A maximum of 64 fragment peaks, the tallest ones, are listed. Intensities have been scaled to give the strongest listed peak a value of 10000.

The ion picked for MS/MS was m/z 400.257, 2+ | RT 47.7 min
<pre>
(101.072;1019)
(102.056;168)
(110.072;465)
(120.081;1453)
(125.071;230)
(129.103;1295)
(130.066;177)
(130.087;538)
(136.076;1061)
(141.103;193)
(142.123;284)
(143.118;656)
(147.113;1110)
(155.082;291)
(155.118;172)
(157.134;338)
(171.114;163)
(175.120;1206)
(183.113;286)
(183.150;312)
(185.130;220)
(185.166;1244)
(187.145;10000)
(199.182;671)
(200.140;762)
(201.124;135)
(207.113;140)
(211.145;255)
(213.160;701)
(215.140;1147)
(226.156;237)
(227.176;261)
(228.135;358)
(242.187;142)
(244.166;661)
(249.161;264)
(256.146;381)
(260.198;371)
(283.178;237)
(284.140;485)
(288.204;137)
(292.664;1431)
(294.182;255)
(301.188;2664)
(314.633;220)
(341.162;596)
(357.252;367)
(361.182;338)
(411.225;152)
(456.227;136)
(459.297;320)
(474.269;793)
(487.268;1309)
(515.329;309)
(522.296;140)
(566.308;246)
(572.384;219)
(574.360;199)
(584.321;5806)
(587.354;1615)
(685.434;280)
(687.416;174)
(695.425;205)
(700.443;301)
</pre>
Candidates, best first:
#1 VLLLADR (confidence 90%)
Modifications: none
Molecular formula: C36H66N10O10
Matched intensity: 13%
Bond coverage: 5 of 6
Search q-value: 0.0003
From protein: Alpha-catulin (CTNNAL1, Q9UBT7)
Position in protein: 155-161
Taxon: Homo sapiens
Precursor neutral mass: 798.499 Da
Fragment matches: 587.354: y5, 185.166: a2, 175.120: y1, 474.269: y4, 213.160: b2, 361.182: y3, 700.443: y6, 294.182: y5 2+

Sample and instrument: Taxon: Homo sapiens. Sample details: strain: U-2 OS; material: cells. Protein digestion was performed with trypsin. Acquisition details: instrument Q Exactive HF, fragmentation HCD.